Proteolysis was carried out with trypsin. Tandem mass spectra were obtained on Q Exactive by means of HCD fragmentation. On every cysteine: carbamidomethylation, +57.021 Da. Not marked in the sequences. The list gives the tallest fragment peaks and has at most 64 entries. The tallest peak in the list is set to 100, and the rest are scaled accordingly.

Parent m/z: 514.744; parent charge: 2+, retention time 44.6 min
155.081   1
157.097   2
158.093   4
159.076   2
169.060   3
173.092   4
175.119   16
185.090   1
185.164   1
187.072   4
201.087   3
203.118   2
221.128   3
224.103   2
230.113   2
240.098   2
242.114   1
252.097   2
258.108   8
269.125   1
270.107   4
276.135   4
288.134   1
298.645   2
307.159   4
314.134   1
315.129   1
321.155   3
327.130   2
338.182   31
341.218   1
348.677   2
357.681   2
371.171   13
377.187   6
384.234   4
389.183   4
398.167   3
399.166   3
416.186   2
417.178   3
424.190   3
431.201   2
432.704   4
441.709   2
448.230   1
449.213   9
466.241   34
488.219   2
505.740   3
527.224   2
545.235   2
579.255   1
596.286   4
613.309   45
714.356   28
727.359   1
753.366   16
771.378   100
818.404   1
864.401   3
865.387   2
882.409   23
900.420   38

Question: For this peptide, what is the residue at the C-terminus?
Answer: R = arginine.

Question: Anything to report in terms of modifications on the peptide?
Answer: The answer is no.

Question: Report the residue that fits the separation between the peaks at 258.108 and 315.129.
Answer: They sit 57.021 apart, and that matches glycine (G) (residue mass 57.021).

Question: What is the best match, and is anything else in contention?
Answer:
1) GAEGTFQYR (prob. 99%)

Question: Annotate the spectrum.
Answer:
158.09 → y1-NH3
159.08 → int. GT
169.06 → int. EG-H2O
173.09 → int. AE-CO
175.12 → y1
187.07 → int. EG
201.09 → int. AE
230.11 → a3
240.10 → b3-H2O
258.11 → b3
276.14 → int. FQ
298.65 → y4-NH3^2
307.16 → y4^2
315.13 → b4
321.16 → y2-NH3
338.18 → y2
348.68 → y5-H2O^2
357.68 → y5^2
377.19 → y6-H2O^2
398.17 → b5-H2O
441.71 → y7-H2O^2
448.23 → y3-H2O
449.21 → y3-NH3
466.24 → y3
505.74 → prec-H2O^2
545.24 → b6-H2O
596.29 → y4-NH3
613.31 → y4
714.36 → y5
753.37 → y6-H2O
771.38 → y6
882.41 → y7-H2O
900.42 → y7

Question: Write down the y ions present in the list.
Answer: y1, y2, y3, y4, y5, y6 and y7.